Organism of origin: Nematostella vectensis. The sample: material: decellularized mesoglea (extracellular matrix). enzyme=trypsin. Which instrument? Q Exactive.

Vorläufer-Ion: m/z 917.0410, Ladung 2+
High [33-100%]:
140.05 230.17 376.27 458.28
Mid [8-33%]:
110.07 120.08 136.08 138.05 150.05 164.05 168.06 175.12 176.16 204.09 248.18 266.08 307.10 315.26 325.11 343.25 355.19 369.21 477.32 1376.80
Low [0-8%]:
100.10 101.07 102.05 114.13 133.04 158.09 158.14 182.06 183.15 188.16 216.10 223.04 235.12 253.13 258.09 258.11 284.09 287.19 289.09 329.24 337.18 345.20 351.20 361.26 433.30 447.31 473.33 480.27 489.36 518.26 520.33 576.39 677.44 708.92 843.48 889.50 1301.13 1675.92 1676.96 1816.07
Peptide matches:
#1 [TMT6plex]-LN[Deamidated]ATNVELATVTK[TMT6plex], probability 98%
Molecular formula: C75[13C]8H143N17[15N]2O26 | Backbone bonds with an ion: 7 of 12 | Protein match: Proteasome subunit alpha type (NEMVEDRAFT_v1g168163, A7S9Y7) | Position in protein: 210-222 | Taxon: Nematostella vectensis | Precursor neutral mass: 1832.067 Da
Fragment matches:
376.27,y1 +K[TMT6plex]
477.32,y2 +T
576.39,y3 +V
677.44,y4 +T
343.25,b1 +[TMT6plex]-L
458.28,b2 +N[Deamidated]
843.48,b6
315.26,a1
102.05,E immonium
230.17,tag ion